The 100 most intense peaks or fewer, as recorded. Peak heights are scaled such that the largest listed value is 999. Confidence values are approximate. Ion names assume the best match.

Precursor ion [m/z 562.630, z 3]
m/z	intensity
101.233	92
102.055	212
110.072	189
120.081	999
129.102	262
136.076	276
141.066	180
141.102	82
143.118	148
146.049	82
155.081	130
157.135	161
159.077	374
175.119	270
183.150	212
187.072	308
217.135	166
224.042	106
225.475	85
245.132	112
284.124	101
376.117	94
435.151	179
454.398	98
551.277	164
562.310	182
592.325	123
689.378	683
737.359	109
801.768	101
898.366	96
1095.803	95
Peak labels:
175.12,y1 +R
592.33,y5
689.38,y6 +P
159.08,b2 +GT
737.36,b8
141.07,b2-H2O
217.14,internal PF-CO
245.13,internal PF
102.06,imm(E)
110.07,imm(H)
120.08,imm(F)
Peptide call: GTELGAHAFIPFQAAR
Confidence: 0.90
Other contenders: none
Modifications: none; Intensity explained: 53%

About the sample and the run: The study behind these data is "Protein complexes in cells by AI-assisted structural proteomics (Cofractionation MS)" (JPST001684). Material from Bacillus subtilis subsp. subtilis str. 168 was analysed. Conditions of this sample: strain: 168. Protease used: trypsin. The mass spectrometer was Q Exactive.